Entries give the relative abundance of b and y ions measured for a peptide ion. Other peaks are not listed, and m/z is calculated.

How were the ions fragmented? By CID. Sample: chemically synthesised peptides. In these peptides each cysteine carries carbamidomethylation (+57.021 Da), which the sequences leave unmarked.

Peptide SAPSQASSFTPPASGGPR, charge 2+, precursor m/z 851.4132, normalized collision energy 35
-----
(256.129, 0.01) = b3
(272.172, 0.01) = y2
(329.193, 0.01) = y3
(343.161, 0.01) = b4
(386.215, 0.03) = y4
(420.222, 0.01) = y9^2
(471.220, 0.02) = b5
(473.247, 0.05) = y5
(537.272, 0.01) = y11^2
(542.257, 0.03) = b6
(544.284, 0.01) = y6
(616.307, 0.01) = y13^2
(629.289, 0.02) = b7
(641.337, 0.04) = y7
(680.336, 0.04) = y14^2
(716.321, 0.02) = b8
(723.852, 0.01) = y15^2
(738.389, 1.00) = y8
(772.379, 0.97) = y16^2
(839.437, 0.27) = y9
(863.389, 0.03) = b9
(964.437, 0.32) = b10
(986.505, 0.13) = y10
(1061.490, 0.01) = b11
(1073.537, 0.12) = y11
(1158.543, 0.01) = b12
(1160.569, 0.16) = y12
(1229.580, 0.03) = b13
(1231.607, 0.10) = y13
(1316.612, 0.02) = b14
(1359.665, 0.01) = y14
(1373.633, 0.01) = b15
(1430.655, 0.01) = b16
(1446.697, 0.01) = y15
(1527.707, 0.01) = b17
(1543.750, 0.01) = y16
-----

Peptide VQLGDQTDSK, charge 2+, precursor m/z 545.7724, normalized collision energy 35
-----
(228.134, 0.34) = b2
(234.145, 0.06) = y2
(341.218, 0.13) = b3
(347.156, 0.01) = y6^2
(349.172, 0.02) = y3
(398.240, 0.02) = b4
(432.209, 0.05) = y8^2
(450.219, 0.05) = y4
(496.238, 0.11) = y9^2
(513.267, 0.08) = b5
(578.278, 0.04) = y5
(641.325, 0.02) = b6
(693.305, 0.04) = y6
(742.373, 0.01) = b7
(750.326, 0.38) = y7
(857.400, 0.08) = b8
(863.411, 1.00) = y8
(944.432, 0.03) = b9
(991.469, 0.01) = y9
-----

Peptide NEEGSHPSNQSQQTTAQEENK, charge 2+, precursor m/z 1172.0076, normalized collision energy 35
-----
(390.198, 0.01) = y3
(430.157, 0.04) = b4
(519.241, 0.13) = y4
(540.721, 0.03) = b10^2
(647.299, 0.06) = y5
(648.266, 0.04) = b12^2
(654.248, 0.28) = b6
(718.337, 0.16) = y6
(753.345, 0.02) = y13^2
(796.861, 0.01) = y14^2
(819.384, 0.10) = y7
(838.333, 0.05) = b8
(845.387, 0.07) = y15^2
(848.862, 0.01) = b16^2
(913.917, 0.16) = y16^2
(920.432, 0.22) = y8
(952.375, 0.10) = b9
(977.412, 0.04) = b18^2
(985.944, 0.22) = y18^2
(1041.933, 0.07) = b19^2
(1048.491, 0.09) = y9
(1050.465, 0.29) = y19^2
(1080.434, 0.31) = b10
(1176.549, 0.01) = y10
(1263.581, 0.16) = y11
(1295.525, 0.18) = b12
(1391.640, 0.05) = y12
(1423.583, 0.26) = b13
(1505.683, 0.15) = y13
(1524.631, 0.09) = b14
(1592.715, 0.09) = y14
(1625.679, 0.07) = b15
(1689.767, 1.00) = y15
(1696.716, 0.21) = b16
(1824.774, 0.19) = b17
(1953.817, 0.10) = b18
-----

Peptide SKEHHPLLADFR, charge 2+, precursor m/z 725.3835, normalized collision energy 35
-----
(216.134, 0.01) = b2
(322.187, 0.63) = y2
(345.177, 0.03) = b3
(415.219, 0.01) = b7^2
(437.214, 0.02) = y3
(482.236, 0.51) = b4
(484.769, 0.02) = y8^2
(507.280, 0.02) = b9^2
(508.251, 0.06) = y4
(553.299, 0.21) = y9^2
(617.820, 0.12) = y10^2
(619.295, 0.44) = b5
(621.336, 0.08) = y5
(638.328, 0.06) = b11^2
(681.867, 0.10) = y11^2
(716.347, 0.74) = b6
(734.420, 0.03) = y6
(829.432, 0.03) = b7
(831.472, 0.93) = y7
(942.516, 0.05) = b8
(968.531, 0.34) = y8
(1013.553, 0.06) = b9
(1105.590, 0.11) = y9
(1128.580, 1.00) = b10
(1234.633, 0.02) = y10
(1275.648, 0.04) = b11
(1362.728, 0.01) = y11
-----

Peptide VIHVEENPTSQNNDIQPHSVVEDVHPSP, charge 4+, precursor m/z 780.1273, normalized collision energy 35
-----
(225.147, 0.01) = b4^2
(300.155, 0.10) = y3
(350.219, 0.07) = b3
(354.190, 0.01) = b6^2
(390.680, 0.01) = y7^2
(401.532, 0.01) = y11^3
(411.211, 0.03) = b7^2
(437.214, 0.04) = y4
(440.214, 0.01) = y8^2
(449.287, 0.07) = b4
(459.738, 0.11) = b8^2
(489.748, 0.01) = y9^2
(510.261, 0.44) = b9^2
(514.263, 0.01) = y14^3
(533.264, 0.01) = y10^2
(536.283, 0.40) = y5
(552.606, 0.01) = y15^3
(553.777, 0.11) = b10^2
(578.330, 0.04) = b5
(590.620, 0.01) = y16^3
(601.794, 0.07) = y11^2
(617.807, 0.13) = b11^2
(628.634, 0.01) = y17^3
(650.320, 0.55) = y12^2
(651.310, 0.09) = y6
(674.828, 0.44) = b12^2
(684.996, 0.01) = b18^3
(707.372, 0.13) = b6
(714.349, 0.42) = y13^2
(731.850, 0.15) = b13^2
(734.014, 0.03) = y20^3
(747.029, 0.34) = b20^3
(770.891, 0.01) = y14^2
(780.352, 0.01) = y7
(789.363, 0.02) = b14^2
(804.379, 0.15) = y22^3
(821.415, 0.75) = b7
(828.405, 0.74) = y15^2
(845.905, 0.23) = b15^2
(879.421, 0.16) = y8
(885.426, 1.00) = y16^2
(894.432, 0.01) = b24^3
(909.935, 0.31) = b16^2
(918.468, 0.02) = b8
(940.118, 0.06) = b25^3
(958.461, 0.01) = b17^2
(972.469, 0.01) = b26^3
(978.489, 0.01) = y9
(1001.479, 0.10) = b27^3
(1006.477, 0.45) = y18^2
(1006.811, 0.45) = y27^3
(1019.516, 0.34) = b9
(1026.990, 0.01) = b18^2
(1065.521, 0.04) = y10
(1070.506, 0.02) = b19^2
(1106.548, 0.14) = b10
(1120.041, 0.05) = b20^2
(1149.043, 0.02) = y21^2
(1202.580, 0.01) = y11
(1234.606, 0.05) = b11
(1299.633, 0.03) = y12
(1348.649, 0.01) = b12
(1427.691, 0.01) = y13
-----

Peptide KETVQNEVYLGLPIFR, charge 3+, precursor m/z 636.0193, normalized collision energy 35
-----
(218.139, 0.01) = y3^2
(229.634, 0.01) = b4^2
(258.145, 0.01) = b2
(266.666, 0.07) = y4^2
(322.187, 0.02) = y2
(323.208, 0.03) = y5^2
(351.719, 0.01) = y6^2
(359.193, 0.01) = b3
(408.261, 0.07) = y7^2
(415.206, 0.04) = b7^2
(435.271, 0.02) = y3
(458.261, 0.07) = b4
(464.740, 0.04) = b8^2
(532.324, 0.92) = y4
(539.326, 0.03) = y9^2
(546.272, 0.19) = b9^2
(586.320, 0.05) = b5
(602.814, 0.72) = b10^2
(603.848, 0.17) = y10^2
(631.325, 0.01) = b11^2
(645.408, 0.17) = y5
(687.867, 1.00) = b12^2
(700.362, 0.02) = b6
(702.430, 0.88) = y6
(736.393, 0.01) = b13^2
(774.433, 0.01) = y13^2
(792.935, 0.02) = b14^2
(815.514, 0.12) = y7
(824.956, 0.01) = y14^2
(829.405, 0.05) = b7
(866.469, 0.02) = b15^2
(889.478, 0.01) = y15^2
(928.473, 0.10) = b8
(978.577, 0.11) = y8
(1077.646, 0.06) = y9
(1091.537, 0.08) = b9
(1204.621, 0.01) = b10
(1206.688, 0.01) = y10
(1261.642, 0.02) = b11
(1374.726, 0.02) = b12
(1547.858, 0.01) = y13
-----

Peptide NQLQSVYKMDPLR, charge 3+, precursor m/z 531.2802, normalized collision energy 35
-----
(175.119, 0.01) = y1
(193.132, 0.01) = y3^2
(243.109, 0.10) = b2
(288.203, 0.01) = y2
(316.165, 0.01) = y5^2
(356.193, 0.04) = b3
(380.213, 0.02) = y6^2
(385.256, 0.11) = y3
(461.744, 0.03) = y7^2
(481.259, 0.01) = b8^2
(484.251, 0.01) = b4
(500.283, 0.05) = y4
(511.279, 0.02) = y8^2
(546.779, 0.01) = b9^2
(554.795, 0.08) = y9^2
(571.283, 0.01) = b5
(604.292, 0.06) = b10^2
(618.824, 0.24) = y10^2
(631.323, 0.03) = y5
(652.819, 0.01) = b11^2
(670.352, 0.01) = b6
(675.366, 1.00) = y11^2
(709.361, 0.01) = b12^2
(739.395, 0.03) = y12^2
(759.418, 0.01) = y6
(833.415, 0.01) = b7
(922.482, 0.01) = y7
(961.510, 0.01) = b8
(1092.551, 0.01) = b9
(1108.582, 0.01) = y9
-----

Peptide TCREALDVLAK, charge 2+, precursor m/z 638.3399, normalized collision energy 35
-----
(218.150, 0.15) = y2
(262.086, 0.01) = b2
(273.168, 0.01) = y5^2
(329.710, 0.01) = y6^2
(331.234, 0.11) = y3
(366.179, 0.01) = b6^2
(418.187, 0.04) = b3
(423.692, 0.10) = b7^2
(430.302, 0.60) = y4
(473.227, 0.19) = b8^2
(507.801, 0.04) = y9^2
(529.769, 0.07) = b9^2
(545.329, 0.12) = y5
(547.229, 0.06) = b4
(565.287, 0.04) = b10^2
(587.816, 0.02) = y10^2
(618.266, 0.05) = b5
(658.413, 0.03) = y6
(729.451, 0.03) = y7
(731.350, 0.13) = b6
(846.377, 1.00) = b7
(858.493, 0.05) = y8
(945.446, 0.39) = b8
(1014.594, 0.03) = y9
(1058.530, 0.48) = b9
(1129.567, 0.45) = b10
-----

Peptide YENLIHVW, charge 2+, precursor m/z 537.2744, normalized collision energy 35
-----
(205.097, 0.11) = y1
(277.658, 0.01) = y4^2
(293.113, 0.46) = b2
(304.166, 0.10) = y2
(334.200, 0.01) = y5^2
(391.221, 0.02) = y6^2
(407.156, 0.17) = b3
(435.229, 0.04) = b7^2
(441.224, 0.31) = y3
(455.743, 0.01) = y7^2
(520.240, 0.20) = b4
(554.309, 0.36) = y4
(633.324, 0.09) = b5
(667.393, 0.17) = y5
(770.383, 0.14) = b6
(781.436, 1.00) = y6
(869.452, 0.26) = b7
(910.478, 0.08) = y7
-----

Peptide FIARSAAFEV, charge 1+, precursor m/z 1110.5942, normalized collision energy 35
-----
(332.197, 0.01) = b3
(394.197, 0.01) = y3
(488.298, 0.13) = b4
(536.271, 0.01) = y5
(575.330, 0.05) = b5
(623.304, 0.01) = y6
(646.367, 0.02) = b6
(717.404, 0.07) = b7
(779.405, 0.03) = y7
(850.442, 0.05) = y8
(864.473, 0.18) = b8
(963.526, 0.03) = y9
(993.515, 1.00) = b9
-----

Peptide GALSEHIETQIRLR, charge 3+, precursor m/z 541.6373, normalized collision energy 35
-----
(175.119, 0.07) = y1
(242.150, 0.04) = b3
(288.203, 0.02) = y2
(298.145, 0.01) = b6^2
(329.182, 0.04) = b4
(343.227, 0.02) = y5^2
(393.751, 0.14) = y6^2
(419.209, 0.01) = b8^2
(458.225, 0.13) = b5
(458.272, 0.13) = y7^2
(469.733, 0.02) = b9^2
(514.814, 0.14) = y8^2
(533.762, 0.13) = b10^2
(557.388, 0.01) = y4
(583.344, 0.46) = y9^2
(590.304, 0.02) = b11^2
(595.283, 0.04) = b6
(647.865, 0.32) = y10^2
(685.447, 0.01) = y5
(691.381, 1.00) = y11^2
(708.367, 0.04) = b7
(724.896, 0.02) = b13^2
(747.923, 0.36) = y12^2
(783.442, 0.02) = y13^2
(786.494, 0.01) = y6
(837.410, 0.04) = b8
(915.537, 0.01) = y7
(938.458, 0.01) = b9
(1165.680, 0.01) = y9
-----

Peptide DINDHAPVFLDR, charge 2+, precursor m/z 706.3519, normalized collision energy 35
-----
(229.118, 0.01) = b2
(290.146, 0.01) = y2
(343.161, 0.01) = b3
(373.713, 0.01) = y6^2
(382.172, 0.01) = b7^2
(403.230, 0.03) = y3
(409.232, 0.01) = y7^2
(458.188, 0.03) = b4
(477.761, 0.17) = y8^2
(505.241, 0.01) = b9^2
(535.275, 0.04) = y9^2
(550.298, 0.11) = y4
(592.296, 0.31) = y10^2
(595.247, 0.22) = b5
(619.296, 0.01) = b11^2
(648.838, 0.25) = y11^2
(649.367, 0.22) = y5
(666.284, 0.46) = b6
(746.420, 1.00) = y6
(763.337, 0.01) = b7
(817.457, 0.50) = y7
(862.405, 0.05) = b8
(954.516, 0.17) = y8
(1009.474, 0.04) = b9
(1069.542, 0.06) = y9
(1122.558, 0.04) = b10
(1183.585, 0.03) = y10
(1237.585, 0.10) = b11
-----

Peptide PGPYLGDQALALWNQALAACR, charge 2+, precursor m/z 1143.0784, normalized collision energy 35
-----
(335.150, 0.03) = y2
(406.187, 0.10) = y3
(415.198, 0.07) = b4
(477.224, 0.19) = y4
(528.282, 0.21) = b5
(585.303, 0.13) = b6
(590.308, 0.14) = y5
(637.327, 0.01) = y11^2
(661.345, 0.16) = y6
(693.869, 0.01) = y12^2
(700.330, 0.51) = b7
(729.388, 0.01) = y13^2
(789.404, 0.16) = y7
(793.417, 0.02) = y14^2
(828.389, 0.09) = b8
(879.441, 0.02) = y16^2
(899.426, 0.16) = b9
(903.447, 0.62) = y8
(1012.510, 0.30) = b10
(1017.515, 0.01) = y18^2
(1066.041, 0.23) = y19^2
(1083.547, 0.31) = b11
(1089.526, 1.00) = y9
(1094.552, 0.05) = y20^2
(1196.631, 0.30) = b12
(1202.610, 0.77) = y10
(1273.647, 0.88) = y11
(1382.710, 0.16) = b13
(1386.731, 0.45) = y12
(1457.768, 0.33) = y13
(1496.753, 0.07) = b14
(1585.827, 0.60) = y14
(1624.812, 0.06) = b15
(1695.849, 0.04) = b16
(1700.854, 0.11) = y15
(1757.875, 0.39) = y16
(1808.933, 0.08) = b17
(1870.959, 0.09) = y17
(1879.970, 0.06) = b18
(1951.007, 0.04) = b19
-----

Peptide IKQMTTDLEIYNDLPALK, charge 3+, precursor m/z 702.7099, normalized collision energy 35
-----
(242.186, 0.05) = b2
(251.146, 0.01) = b4^2
(260.197, 0.04) = y2
(328.703, 0.01) = y6^2
(331.234, 0.07) = y3
(352.194, 0.01) = b6^2
(370.245, 0.01) = b3
(385.724, 0.02) = y7^2
(428.287, 0.97) = y4
(466.250, 0.03) = b8^2
(467.256, 0.27) = y8^2
(501.285, 0.09) = b4
(523.798, 0.29) = y9^2
(530.771, 0.18) = b9^2
(541.371, 0.20) = y5
(587.313, 0.37) = b10^2
(588.319, 0.20) = y10^2
(602.333, 0.08) = b5
(656.398, 0.46) = y6
(668.844, 0.32) = b11^2
(702.374, 0.01) = y12^2
(725.866, 0.05) = b12^2
(752.898, 0.06) = y13^2
(770.441, 0.85) = y7
(783.379, 0.41) = b13^2
(818.408, 0.09) = b7
(839.921, 0.67) = b14^2
(888.448, 0.02) = b15^2
(931.492, 0.18) = b8
(933.504, 1.00) = y8
(997.019, 0.03) = y17^2
(1046.588, 0.23) = y9
(1060.534, 0.41) = b9
(1173.618, 0.24) = b10
(1175.631, 0.08) = y10
(1336.682, 0.02) = b11
(1565.752, 0.01) = b13
-----